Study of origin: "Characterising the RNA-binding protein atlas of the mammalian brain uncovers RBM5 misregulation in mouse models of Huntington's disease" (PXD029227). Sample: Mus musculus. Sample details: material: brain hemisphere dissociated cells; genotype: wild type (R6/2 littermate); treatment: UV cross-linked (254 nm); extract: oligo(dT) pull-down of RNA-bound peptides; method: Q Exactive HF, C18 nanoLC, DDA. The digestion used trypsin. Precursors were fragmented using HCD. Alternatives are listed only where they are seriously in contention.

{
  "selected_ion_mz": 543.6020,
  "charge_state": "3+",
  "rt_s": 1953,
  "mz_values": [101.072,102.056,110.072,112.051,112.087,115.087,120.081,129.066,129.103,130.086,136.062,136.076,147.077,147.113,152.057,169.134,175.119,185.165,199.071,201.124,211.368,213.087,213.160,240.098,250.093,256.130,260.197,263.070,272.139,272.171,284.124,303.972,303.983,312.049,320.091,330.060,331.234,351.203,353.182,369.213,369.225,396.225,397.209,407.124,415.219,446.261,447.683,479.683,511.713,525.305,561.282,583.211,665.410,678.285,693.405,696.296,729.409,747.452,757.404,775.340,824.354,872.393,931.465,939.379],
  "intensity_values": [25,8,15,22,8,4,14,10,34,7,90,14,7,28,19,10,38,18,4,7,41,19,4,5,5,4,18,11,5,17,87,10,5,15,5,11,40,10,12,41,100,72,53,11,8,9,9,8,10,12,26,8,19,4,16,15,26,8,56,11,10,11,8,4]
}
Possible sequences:
- RLM[Oxidation]SGPVPPSAC[Trioxidation]PPR (0.85)
Mods: oxidation on M3 and trioxidation on C12
Calculated monoisotopic mass: 1627.7810 Da
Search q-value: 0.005
Taxon: Mus musculus
Observed mass: 1627.784 Da
Order not fixed by the main ion series: R1-G5, P6-V7, S10-C12
Ion assignments: 112.087 immonium R-NH3 | 175.119 y1 | 256.130 PSA internal | 272.139 b5-H2O^2 | 272.171 y2 | 320.091 AC[Trioxidation]P internal | 351.203 GPVP internal | 353.182 PPSA internal | 369.225 y3 | 407.124 PSAC[Trioxidation] internal | 561.282 b5 | 678.285 y6 | 693.405 b7-CH4SO | 729.409 a7 | 757.404 b7 | 775.340 y7 | 872.393 y8